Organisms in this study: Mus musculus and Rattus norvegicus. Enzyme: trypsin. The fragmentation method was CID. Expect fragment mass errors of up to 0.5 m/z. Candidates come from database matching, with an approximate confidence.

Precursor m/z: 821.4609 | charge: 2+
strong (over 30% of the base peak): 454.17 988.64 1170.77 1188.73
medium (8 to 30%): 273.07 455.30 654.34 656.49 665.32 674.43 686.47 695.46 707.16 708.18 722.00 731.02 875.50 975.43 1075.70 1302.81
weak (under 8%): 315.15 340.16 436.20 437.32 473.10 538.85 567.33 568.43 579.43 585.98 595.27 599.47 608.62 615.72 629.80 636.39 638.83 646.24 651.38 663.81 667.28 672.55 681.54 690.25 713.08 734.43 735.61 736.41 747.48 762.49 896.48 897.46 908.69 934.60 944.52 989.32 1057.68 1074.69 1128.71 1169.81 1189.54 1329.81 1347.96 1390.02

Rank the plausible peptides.
ILDLLVHAISINSAY
How sure: near certain, 99%

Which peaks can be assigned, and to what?
y_3 at 340.16 | y_4-H2O at 436.20 | b_4-H2O at 437.32 | y_4 at 454.17 | b_4 at 455.30 | y_5 at 567.33 | b_5 at 568.43 | y_6-H2O at 636.39 | y_6 at 654.34 | b_13-H2O 2+ at 686.47 | b_13 2+ at 695.46 | b_14-H2O 2+ at 722.00 | b_14 2+ at 731.02 | b_8 at 875.50 | y_9 at 975.43 | b_9 at 988.64 | b_10-H2O at 1057.68 | y_10 at 1074.69 | b_10 at 1075.70 | b_11-H2O at 1170.77 | b_11 at 1188.73 | b_11 13C at 1189.54 | b_12 at 1302.81